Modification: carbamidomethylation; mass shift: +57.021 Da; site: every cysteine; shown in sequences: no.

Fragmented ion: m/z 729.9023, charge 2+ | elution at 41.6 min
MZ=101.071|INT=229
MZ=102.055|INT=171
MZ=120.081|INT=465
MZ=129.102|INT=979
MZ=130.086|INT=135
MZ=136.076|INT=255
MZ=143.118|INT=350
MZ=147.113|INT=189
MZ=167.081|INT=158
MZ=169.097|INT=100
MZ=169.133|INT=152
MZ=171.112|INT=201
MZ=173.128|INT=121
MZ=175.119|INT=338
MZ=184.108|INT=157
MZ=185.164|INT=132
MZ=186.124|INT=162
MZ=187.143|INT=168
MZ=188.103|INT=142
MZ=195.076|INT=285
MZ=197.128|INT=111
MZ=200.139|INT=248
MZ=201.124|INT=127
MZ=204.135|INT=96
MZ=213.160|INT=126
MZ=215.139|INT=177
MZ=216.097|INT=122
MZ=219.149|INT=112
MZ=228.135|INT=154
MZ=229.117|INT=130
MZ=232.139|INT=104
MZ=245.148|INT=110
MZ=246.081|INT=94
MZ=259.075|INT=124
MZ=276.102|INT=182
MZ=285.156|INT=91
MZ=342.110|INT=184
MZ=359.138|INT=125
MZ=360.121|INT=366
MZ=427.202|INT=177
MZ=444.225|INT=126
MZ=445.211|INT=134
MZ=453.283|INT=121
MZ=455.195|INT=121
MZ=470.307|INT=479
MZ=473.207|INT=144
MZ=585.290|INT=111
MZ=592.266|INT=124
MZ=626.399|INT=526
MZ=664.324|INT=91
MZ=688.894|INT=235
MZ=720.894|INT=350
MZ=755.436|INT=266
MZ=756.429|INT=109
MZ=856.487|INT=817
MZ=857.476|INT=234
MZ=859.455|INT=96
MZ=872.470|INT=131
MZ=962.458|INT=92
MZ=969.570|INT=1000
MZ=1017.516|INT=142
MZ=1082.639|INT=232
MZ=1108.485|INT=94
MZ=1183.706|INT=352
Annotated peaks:
- 101.07: a1
- 102.06: Imm-E
- 169.13: int. VP-28
- 175.12: y1
- 187.14: int. TI-28
- 197.13: int. VP
- 215.14: int. TI
- 259.08: b2-17
- 276.10: b2
- 359.14: b3-18
- 360.12: b3-17
- 453.28: y4-17
- 470.31: y4
- 473.21: b4-17
- 626.40: y6
- 720.89: prec-18^2
- 755.44: y7
- 856.49: y8
- 969.57: y9
- 1082.64: y10
- 1183.71: y11
Hits:
#1 QM[Oxidation]TILTEGVPVVR | 99%
PTMs: oxidation on M2 | Elemental formula: C63H111N17O20S | Monoisotopic mass: 1457.7912 Da | Precursor error: -0.8 ppm | Matched intensity: 46%

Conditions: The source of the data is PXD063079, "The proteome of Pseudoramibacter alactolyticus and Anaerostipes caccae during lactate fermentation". Organisms in this study: Anaerostipes caccae and Pseudoramibacter alactolyticus. Recorded for this sample: material: cells; time: mid-exponential phase. Protease for the digest: trypsin. Instrument: Q Exactive (fragmentation by HCD).